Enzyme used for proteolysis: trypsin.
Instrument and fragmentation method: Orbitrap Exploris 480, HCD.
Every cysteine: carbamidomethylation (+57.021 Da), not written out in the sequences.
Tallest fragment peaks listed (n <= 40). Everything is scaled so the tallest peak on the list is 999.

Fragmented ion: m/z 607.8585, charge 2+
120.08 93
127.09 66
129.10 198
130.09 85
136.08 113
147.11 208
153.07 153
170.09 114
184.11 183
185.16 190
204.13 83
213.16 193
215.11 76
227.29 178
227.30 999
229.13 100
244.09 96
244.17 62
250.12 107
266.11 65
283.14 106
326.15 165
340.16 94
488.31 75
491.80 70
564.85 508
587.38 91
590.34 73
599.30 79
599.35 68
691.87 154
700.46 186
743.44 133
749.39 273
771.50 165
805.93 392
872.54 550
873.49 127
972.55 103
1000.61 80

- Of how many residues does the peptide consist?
  Residue count: 12.

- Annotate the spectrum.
  147.11 → y1
204.13 → y2
587.38 → y6
700.46 → y7
771.50 → y8
872.54 → y9
1000.61 → y10
129.10 → y1-18
130.09 → y1-17
491.80 → y10-18(2+)
599.35 → p-17(2+)

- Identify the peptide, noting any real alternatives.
  DVQTALALAKGK
Match confidence: firm, 99%
Close rivals: none

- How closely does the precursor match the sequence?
  Theory gives m/z 607.8588; the error is then -0.5 ppm.